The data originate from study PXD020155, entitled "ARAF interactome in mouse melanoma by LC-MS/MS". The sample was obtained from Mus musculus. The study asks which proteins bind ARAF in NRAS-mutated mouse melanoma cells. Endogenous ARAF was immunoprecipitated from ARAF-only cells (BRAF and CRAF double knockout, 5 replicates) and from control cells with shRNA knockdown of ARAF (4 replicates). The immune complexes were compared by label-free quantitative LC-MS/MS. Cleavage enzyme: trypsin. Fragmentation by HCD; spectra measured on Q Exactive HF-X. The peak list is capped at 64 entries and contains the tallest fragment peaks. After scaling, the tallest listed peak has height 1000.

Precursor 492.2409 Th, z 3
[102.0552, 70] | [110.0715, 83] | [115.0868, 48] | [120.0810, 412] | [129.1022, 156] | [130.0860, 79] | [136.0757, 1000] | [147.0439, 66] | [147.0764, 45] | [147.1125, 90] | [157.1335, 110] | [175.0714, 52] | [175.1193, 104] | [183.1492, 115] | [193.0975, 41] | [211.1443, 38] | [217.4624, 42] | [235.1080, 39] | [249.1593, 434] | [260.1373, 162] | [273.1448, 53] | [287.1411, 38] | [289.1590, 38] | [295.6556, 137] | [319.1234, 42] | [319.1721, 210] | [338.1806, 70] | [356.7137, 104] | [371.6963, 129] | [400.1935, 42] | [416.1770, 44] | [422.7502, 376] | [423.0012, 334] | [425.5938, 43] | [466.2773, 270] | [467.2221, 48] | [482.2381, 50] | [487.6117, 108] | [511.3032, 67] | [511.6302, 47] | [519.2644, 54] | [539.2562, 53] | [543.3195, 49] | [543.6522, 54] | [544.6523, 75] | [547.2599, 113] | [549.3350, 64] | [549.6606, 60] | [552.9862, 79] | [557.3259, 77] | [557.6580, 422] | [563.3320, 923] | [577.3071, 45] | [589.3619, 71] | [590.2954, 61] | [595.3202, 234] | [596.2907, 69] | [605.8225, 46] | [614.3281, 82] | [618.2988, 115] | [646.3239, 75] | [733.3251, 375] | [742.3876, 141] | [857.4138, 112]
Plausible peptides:
1. GGREFADFEYRK (firm, 99%)
Modified residues: none
Elemental formula: C66H95N19O20
From protein: Protein LSM14 homolog A (Lsm14a, Q8K2F8)
Species: Mus musculus
Fragment assignments:
| m/z | ion |
|---|---|
| 102.0552 | imm. E |
| 120.0810 | imm. F |
| 129.1022 | y(1)-H2O |
| 130.0860 | y(1)-NH3 |
| 136.0757 | imm. Y |
| 147.1125 | y(1) |
| 289.1590 | y(4)-H2O 2+ |
| 371.6963 | y(5) 2+ |
| 400.1935 | b(4) |
| 466.2773 | y(3) |
| 519.2644 | a(5) |
| 547.2599 | b(5) |
| 577.3071 | y(4)-H2O |
| 595.3202 | y(4) |
| 618.2988 | b(6) |
| 733.3251 | b(7) |
| 742.3876 | y(5) |
| 857.4138 | y(6) |